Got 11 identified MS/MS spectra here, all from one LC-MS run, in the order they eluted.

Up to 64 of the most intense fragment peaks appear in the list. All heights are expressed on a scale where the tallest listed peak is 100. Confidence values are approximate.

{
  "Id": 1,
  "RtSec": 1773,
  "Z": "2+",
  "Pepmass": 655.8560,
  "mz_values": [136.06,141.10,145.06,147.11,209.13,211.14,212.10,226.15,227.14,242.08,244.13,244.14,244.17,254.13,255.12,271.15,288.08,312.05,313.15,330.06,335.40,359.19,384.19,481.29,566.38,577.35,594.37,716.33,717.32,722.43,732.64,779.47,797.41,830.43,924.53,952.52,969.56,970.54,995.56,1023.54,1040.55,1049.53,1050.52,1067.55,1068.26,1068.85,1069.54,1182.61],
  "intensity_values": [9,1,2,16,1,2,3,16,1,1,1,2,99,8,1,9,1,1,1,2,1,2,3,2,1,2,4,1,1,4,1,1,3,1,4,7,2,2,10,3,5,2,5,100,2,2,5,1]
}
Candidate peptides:
1. NRPLLQTEDPK	0.99
Precursor mass error: -1.2 ppm
Taxon: Cupriavidus metallidurans
Peaks accounted for:
m/z 147.11: y1 +K
m/z 244.17: y2 +P
m/z 359.19: y3 +D
m/z 830.43: y7
m/z 1040.55: y9 +PL
m/z 271.15: b2 +NR
m/z 481.29: b4 +PL
m/z 594.37: b5 +L
m/z 722.43: b6 +Q
m/z 952.52: b8 +TE
m/z 1067.55: b9 +D
m/z 226.15: y2-H2O
m/z 227.14: y2-NH3
m/z 1023.54: y9-NH3
m/z 254.13: b2-NH3
m/z 577.35: b5-NH3
m/z 1049.53: b9-H2O
m/z 1050.52: b9-NH3
m/z 566.38: a5
m/z 924.53: a8
m/z 211.14: int. PL

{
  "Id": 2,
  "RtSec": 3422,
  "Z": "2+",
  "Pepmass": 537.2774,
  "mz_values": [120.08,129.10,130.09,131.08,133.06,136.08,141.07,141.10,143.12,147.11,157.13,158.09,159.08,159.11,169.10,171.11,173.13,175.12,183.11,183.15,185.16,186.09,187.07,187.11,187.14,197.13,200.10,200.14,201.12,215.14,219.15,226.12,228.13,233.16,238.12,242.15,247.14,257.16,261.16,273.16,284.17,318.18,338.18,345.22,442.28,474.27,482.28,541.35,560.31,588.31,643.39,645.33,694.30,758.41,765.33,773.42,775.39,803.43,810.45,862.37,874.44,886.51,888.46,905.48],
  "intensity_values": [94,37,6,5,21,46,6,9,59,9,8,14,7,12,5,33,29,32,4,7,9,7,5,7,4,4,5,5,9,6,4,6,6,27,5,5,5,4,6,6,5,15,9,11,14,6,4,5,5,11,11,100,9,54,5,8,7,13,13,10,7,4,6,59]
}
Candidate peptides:
1. NAIDVDLDAK	0.90
Precursor mass error: +0.2 ppm
Taxon: Cupriavidus metallidurans
Peaks accounted for:
m/z 147.11: y1 +K
m/z 775.39: y7
m/z 888.46: y8 +I
m/z 186.09: b2 +NA
m/z 129.10: y1-H2O
m/z 130.09: y1-NH3
m/z 200.14: y2-H2O
m/z 201.12: y2-NH3
m/z 158.09: a2

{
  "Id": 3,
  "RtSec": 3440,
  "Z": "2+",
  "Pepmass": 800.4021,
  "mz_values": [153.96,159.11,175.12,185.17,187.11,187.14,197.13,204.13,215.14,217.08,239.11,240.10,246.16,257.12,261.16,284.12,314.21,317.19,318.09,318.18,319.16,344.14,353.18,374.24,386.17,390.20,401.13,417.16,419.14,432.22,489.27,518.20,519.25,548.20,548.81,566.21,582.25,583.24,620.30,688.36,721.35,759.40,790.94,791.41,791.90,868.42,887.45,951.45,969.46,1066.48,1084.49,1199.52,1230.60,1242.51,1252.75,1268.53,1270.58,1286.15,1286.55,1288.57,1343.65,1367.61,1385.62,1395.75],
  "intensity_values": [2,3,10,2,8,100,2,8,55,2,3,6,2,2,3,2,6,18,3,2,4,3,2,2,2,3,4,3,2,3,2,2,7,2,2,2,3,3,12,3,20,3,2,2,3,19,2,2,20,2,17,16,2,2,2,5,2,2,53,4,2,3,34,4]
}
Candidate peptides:
1. QQLDDLQAAQDINK	0.90
Precursor mass error: -0.2 ppm
Taxon: Cupriavidus metallidurans
Peaks accounted for:
m/z 261.16: y2 +NK
m/z 374.24: y3 +I
m/z 688.36: y6 +AQD
m/z 759.40: y7 +A
m/z 887.45: y8 +Q
m/z 1230.60: y11 +DDL
m/z 257.12: b2 +QQ
m/z 239.11: b2-H2O
m/z 240.10: b2-NH3
m/z 353.18: b3-NH3
m/z 582.25: b5-H2O
Another precursor seems to contribute: TIVSDDTFTTSDAAR, 2+, precursor 800.38. Ions: y1 175.12, b2 215.14, y2 246.16, b3 314.21, y3 317.19, y4 432.22, y5 519.25, y6 620.30, y7 721.35, y8 868.42, y9 969.46, y10 1084.49, y11 1199.52, y12 1286.55, y13 1385.62

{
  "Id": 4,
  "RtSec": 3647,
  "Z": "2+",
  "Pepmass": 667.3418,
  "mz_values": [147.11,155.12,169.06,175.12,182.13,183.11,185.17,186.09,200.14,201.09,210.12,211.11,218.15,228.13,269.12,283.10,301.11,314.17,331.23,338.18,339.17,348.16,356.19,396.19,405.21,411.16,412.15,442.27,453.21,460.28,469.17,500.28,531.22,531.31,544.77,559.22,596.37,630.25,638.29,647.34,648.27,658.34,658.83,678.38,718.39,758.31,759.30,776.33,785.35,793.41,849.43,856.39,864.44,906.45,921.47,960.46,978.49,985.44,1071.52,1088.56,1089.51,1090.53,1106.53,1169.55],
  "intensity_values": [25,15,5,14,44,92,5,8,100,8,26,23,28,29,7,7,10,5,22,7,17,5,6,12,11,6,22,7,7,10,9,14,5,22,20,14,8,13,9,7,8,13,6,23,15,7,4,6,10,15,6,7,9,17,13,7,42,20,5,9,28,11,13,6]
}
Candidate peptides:
1. QVQGGADFAELAK	0.99
Precursor mass error: +1.2 ppm
Taxon: Cupriavidus metallidurans
Peaks accounted for:
m/z 147.11: y1 +K
m/z 218.15: y2 +A
m/z 331.23: y3 +L
m/z 460.28: y4 +E
m/z 531.31: y5 +A
m/z 678.38: y6 +F
m/z 793.41: y7 +D
m/z 864.44: y8 +A
m/z 921.47: y9 +G
m/z 978.49: y10 +G
m/z 1106.53: y11 +Q
m/z 228.13: b2 +QV
m/z 356.19: b3 +Q
m/z 442.27: y4-H2O
m/z 1089.51: y11-NH3
m/z 544.77: y11-H2O(2+)
m/z 210.12: b2-H2O
m/z 211.11: b2-NH3
m/z 338.18: b3-H2O
m/z 339.17: b3-NH3
m/z 396.19: b4-NH3
m/z 453.21: b5-NH3
m/z 638.29: b7-H2O
m/z 785.35: b8-H2O
m/z 856.39: b9-H2O
m/z 985.44: b10-H2O
m/z 1169.55: b12-H2O
m/z 200.14: a2
m/z 658.34: precursor-H2O(2+)
m/z 658.83: precursor-NH3(2+)
m/z 186.09: int. QG
m/z 201.09: int. AE
m/z 348.16: int. FAE
Another precursor seems to contribute: ENGQGMAFPVER, 2+, precursor 667.81. Ions: y1 175.12, b3 301.11, y4 500.28, y6 718.39, y7 849.43, y8 906.45

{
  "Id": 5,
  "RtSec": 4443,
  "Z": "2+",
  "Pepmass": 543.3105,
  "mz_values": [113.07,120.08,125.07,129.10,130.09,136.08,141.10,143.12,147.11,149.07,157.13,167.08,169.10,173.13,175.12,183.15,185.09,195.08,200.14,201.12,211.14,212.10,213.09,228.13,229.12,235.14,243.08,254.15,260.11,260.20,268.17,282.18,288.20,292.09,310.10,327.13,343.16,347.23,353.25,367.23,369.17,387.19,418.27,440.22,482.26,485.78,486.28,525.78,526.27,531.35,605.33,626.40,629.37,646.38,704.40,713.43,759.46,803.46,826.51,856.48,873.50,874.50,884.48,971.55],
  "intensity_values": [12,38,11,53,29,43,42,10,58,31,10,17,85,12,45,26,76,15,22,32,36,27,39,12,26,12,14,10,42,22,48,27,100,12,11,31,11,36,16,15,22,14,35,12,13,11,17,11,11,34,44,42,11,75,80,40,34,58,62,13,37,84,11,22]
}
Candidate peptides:
1. MQLSPLIQR	0.90
Precursor mass error: +0.1 ppm
Taxon: Cupriavidus metallidurans
Peaks accounted for:
m/z 175.12: y1 +R
m/z 626.40: y5
m/z 713.43: y6 +S
m/z 826.51: y7 +L
m/z 260.11: b2 +MQ
m/z 243.08: b2-NH3
Another precursor seems to contribute: LPAVVTTDLR, 2+, precursor 542.82. Ions: b2 211.14, b3 282.18, y2 288.20, y5 605.33, y6 704.40, y7 803.46, y8 874.50, y9 971.55

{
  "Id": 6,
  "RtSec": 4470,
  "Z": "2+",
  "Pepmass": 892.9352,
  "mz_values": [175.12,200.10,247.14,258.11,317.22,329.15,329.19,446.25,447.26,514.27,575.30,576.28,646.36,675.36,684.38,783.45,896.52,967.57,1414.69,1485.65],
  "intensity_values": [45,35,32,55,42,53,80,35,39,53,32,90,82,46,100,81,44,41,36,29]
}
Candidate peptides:
1. LGEAGC[Carbamidomethyl]DDALVGIGQPGR	0.90
Precursor mass error: +2.0 ppm
Taxon: Cupriavidus metallidurans
Peaks accounted for:
m/z 175.12: y1 +R
m/z 329.19: y3 +PG
m/z 514.27: y5 +GQ
m/z 684.38: y7 +GI
m/z 783.45: y8 +V
m/z 896.52: y9 +L
m/z 967.57: y10 +A
m/z 1414.69: y14
m/z 258.11: int. GEA

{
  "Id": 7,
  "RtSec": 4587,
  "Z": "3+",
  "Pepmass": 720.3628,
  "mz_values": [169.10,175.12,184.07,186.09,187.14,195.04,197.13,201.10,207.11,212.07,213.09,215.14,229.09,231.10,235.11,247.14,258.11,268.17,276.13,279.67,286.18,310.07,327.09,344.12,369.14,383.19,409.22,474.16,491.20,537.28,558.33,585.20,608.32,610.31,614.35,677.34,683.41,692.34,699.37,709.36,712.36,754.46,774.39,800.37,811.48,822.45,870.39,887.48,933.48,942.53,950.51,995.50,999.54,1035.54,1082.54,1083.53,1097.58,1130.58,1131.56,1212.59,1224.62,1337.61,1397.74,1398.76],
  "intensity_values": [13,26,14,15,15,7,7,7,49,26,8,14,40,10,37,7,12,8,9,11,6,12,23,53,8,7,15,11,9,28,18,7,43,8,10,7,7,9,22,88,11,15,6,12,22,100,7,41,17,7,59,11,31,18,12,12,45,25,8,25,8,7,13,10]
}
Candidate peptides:
1. AYANAGVDPAVMGMGPVPASKR	0.90
Precursor mass error: +0.1 ppm
Taxon: Cupriavidus metallidurans
Peaks accounted for:
m/z 175.12: y1 +R
m/z 558.33: y5
m/z 279.67: y5(2+)
m/z 754.46: y7 +PV
m/z 811.48: y8 +G
m/z 942.53: y9 +M
m/z 999.54: y10 +G
m/z 1130.58: y11 +M
m/z 1397.74: y14 +PAV
m/z 699.37: y14(2+)
m/z 235.11: b2 +AY
m/z 207.11: a2
m/z 268.17: int. PAV
Another precursor seems to contribute: NNDFQLTAGASFR, 2+, precursor 720.85. Ions: b2 229.09, b3 344.12, y3 409.22, y5 537.28, y6 608.32, y7 709.36, y8 822.45, y9 950.51, y10 1097.58

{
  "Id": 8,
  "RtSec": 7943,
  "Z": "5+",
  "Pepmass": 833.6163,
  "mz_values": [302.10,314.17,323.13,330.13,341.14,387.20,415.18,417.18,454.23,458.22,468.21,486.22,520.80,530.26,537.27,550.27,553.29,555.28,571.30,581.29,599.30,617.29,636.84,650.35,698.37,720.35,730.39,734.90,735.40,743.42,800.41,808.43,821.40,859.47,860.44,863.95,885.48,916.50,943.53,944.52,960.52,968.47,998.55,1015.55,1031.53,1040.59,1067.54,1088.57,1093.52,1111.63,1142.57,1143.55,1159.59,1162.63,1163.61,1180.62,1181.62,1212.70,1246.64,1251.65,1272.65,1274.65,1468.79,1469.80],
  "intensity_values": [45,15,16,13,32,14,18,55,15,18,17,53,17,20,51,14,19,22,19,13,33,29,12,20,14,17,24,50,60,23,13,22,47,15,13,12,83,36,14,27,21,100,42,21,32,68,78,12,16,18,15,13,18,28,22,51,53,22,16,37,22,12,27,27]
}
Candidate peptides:
1. TEWISPVSM[Oxidation]GNPHAVQIVDDVEQFPVLQDGPVIEHHK	0.90
Precursor mass error: +0.7 ppm
Taxon: Cupriavidus metallidurans
Peaks accounted for:
m/z 550.27: y4
m/z 859.47: y7 +PVI
m/z 916.50: y8 +G
m/z 1031.53: y9 +D
m/z 1159.59: y10 +Q
m/z 387.20: y10(3+)
m/z 1272.65: y11 +L
m/z 636.84: y11(2+)
m/z 1468.79: y13 +PV
m/z 734.90: y13(2+)
m/z 808.43: y14(2+) +F
m/z 417.18: b3 +TEW
m/z 530.26: b4 +I
m/z 617.29: b5 +S
m/z 1142.57: y10-NH3
m/z 863.95: y15-NH3(2+)
m/z 330.13: int. VDD
m/z 735.40: y13(2+) isotope
m/z 1469.80: y13 isotope
Another precursor seems to contribute: DVVQQATQQLAEFPTVQALQQR, 3+, precursor 833.44. Ions: b3 314.17, y6 743.42, y8 943.53, y9 1040.59

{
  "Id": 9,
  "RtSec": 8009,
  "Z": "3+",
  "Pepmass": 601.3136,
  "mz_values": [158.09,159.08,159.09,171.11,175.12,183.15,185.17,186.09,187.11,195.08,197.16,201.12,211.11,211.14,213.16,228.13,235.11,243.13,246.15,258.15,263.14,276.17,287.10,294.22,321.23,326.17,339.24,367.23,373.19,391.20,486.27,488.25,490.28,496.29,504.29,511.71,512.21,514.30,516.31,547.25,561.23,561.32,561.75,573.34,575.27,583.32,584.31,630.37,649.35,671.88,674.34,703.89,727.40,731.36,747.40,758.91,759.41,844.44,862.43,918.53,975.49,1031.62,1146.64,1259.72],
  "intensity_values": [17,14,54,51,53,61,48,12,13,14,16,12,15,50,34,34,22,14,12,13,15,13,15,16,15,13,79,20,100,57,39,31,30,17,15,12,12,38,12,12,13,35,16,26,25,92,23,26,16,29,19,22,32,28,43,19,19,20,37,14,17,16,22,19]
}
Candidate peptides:
1. VIVAGGGDSALDWAMALR	0.90
Precursor mass error: -0.2 ppm
Taxon: Cupriavidus metallidurans
Peaks accounted for:
m/z 175.12: y1 +R
m/z 490.28: y4 +MAL
m/z 561.32: y5 +A
m/z 747.40: y6 +W
m/z 862.43: y7 +D
m/z 975.49: y8 +L
m/z 488.25: y8(2+)
m/z 213.16: b2 +VI
m/z 158.09: y1-NH3
m/z 294.22: b3-H2O
m/z 185.17: a2
m/z 186.09: int. AGG
m/z 228.13: int. VAG
m/z 287.10: int. GGGD
m/z 159.09: immonium W

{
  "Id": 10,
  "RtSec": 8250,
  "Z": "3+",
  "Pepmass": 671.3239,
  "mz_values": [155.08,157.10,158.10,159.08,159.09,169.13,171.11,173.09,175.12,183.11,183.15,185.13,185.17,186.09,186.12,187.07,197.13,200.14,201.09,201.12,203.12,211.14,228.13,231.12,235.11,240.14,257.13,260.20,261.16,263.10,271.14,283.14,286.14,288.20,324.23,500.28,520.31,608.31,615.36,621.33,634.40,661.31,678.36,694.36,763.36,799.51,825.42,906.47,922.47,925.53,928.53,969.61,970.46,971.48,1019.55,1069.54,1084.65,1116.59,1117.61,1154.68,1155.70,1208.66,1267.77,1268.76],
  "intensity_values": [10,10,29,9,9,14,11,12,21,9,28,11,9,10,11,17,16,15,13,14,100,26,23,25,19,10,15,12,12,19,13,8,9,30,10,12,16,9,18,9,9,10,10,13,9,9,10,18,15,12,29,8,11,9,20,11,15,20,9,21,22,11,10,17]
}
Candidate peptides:
1. EAFDFYGIVFEGHPDLR	0.90
Precursor mass error: +1.1 ppm
Taxon: Cupriavidus metallidurans
Peaks accounted for:
m/z 175.12: y1 +R
m/z 288.20: y2 +L
m/z 500.28: y4 +PD
m/z 694.36: y6 +GH
m/z 970.46: y8 +FE
m/z 1069.54: y9 +V
m/z 201.09: b2 +EA
m/z 173.09: a2

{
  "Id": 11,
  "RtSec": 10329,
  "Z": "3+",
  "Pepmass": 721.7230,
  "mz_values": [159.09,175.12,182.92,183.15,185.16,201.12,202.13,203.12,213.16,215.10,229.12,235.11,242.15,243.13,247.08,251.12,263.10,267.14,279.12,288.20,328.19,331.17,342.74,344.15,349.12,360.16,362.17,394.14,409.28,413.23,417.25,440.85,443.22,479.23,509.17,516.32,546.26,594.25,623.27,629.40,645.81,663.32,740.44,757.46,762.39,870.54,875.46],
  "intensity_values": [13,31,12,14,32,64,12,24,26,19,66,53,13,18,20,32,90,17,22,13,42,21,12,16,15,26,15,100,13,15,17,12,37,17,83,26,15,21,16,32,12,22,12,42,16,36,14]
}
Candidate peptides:
1. IDYTDVGTLESVLQIVELR	0.90
Precursor mass error: +0.0 ppm
Taxon: Cupriavidus metallidurans
Peaks accounted for:
m/z 175.12: y1 +R
m/z 288.20: y2 +L
m/z 417.25: y3 +E
m/z 516.32: y4 +V
m/z 629.40: y5 +I
m/z 757.46: y6 +Q
m/z 870.54: y7 +L
m/z 229.12: b2 +ID
m/z 740.44: y6-NH3
m/z 201.12: a2

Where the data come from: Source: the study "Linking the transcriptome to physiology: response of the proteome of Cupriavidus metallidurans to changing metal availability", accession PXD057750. Sample: Cupriavidus metallidurans CH34. The sample: medium: Tris-buffered mineral salt medium with sodium gluconate. Enzyme: trypsin. Fragmentation: HCD; instrument: Orbitrap Exploris 480.